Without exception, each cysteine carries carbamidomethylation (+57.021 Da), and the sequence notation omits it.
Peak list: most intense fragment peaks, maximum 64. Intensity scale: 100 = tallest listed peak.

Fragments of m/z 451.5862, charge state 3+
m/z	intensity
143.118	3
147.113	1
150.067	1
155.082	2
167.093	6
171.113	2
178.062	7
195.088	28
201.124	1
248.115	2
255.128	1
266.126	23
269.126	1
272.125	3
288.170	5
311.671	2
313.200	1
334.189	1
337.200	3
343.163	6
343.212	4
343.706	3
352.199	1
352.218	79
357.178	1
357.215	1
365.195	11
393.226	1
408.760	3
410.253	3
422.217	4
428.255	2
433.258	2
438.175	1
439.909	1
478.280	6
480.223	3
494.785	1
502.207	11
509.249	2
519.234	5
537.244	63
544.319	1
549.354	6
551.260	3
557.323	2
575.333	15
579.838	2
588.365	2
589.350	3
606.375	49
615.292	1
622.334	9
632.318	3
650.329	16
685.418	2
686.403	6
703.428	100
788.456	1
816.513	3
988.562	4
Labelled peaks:
y1 +K	147.113
y4 +VRF	549.354
y5 +G	606.375
y6 +P	703.428
y6(2+)	352.218
y7 +I	816.513
y7(2+)	408.760
y9 +GD	988.562
y9(2+)	494.785
y10(2+) +V	544.319
y11(2+) +A	579.838
b2 +GH	195.088
b3 +A	266.126
b4 +V	365.195
b5 +G	422.217
b6 +D	537.244
b6(2+)	269.126
b7 +I	650.329
y3-NH3	433.258
y5-NH3	589.350
y6-NH3	686.403
y6-NH3(2+)	343.706
b3-H2O	248.115
b6-H2O	519.234
b7-H2O	632.318
a2	167.093
a4	337.200
a6	509.249
a7	622.334
internal AV-CO	143.118
internal PG	155.082
internal AV	171.113
internal VGD	272.125
internal GVR	313.200
internal AVGD	343.163
internal PGVR	410.253
internal PGVRF	557.323
Leading candidate: GHAVGDIPGVRFK, 99%
PTMs: none
Elemental formula: C61H97N19O16
Mass error: +0.5 ppm
Share of listed intensity explained: 86%
Bond coverage: 9 of 12
Protein's organism: Homo sapiens
Precursor neutral mass: 1351.737 Da
Residues the ladder does not order: G1-H2, V10-F12

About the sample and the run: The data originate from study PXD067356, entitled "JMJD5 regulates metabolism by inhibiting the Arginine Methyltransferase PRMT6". The study's record names Homo sapiens and Mus musculus. Sample conditions: genotype: JMJD5 catalytically dead mutant. Proteins were digested with trypsin. Fragmentation: HCD; instrument: Orbitrap Fusion Lumos.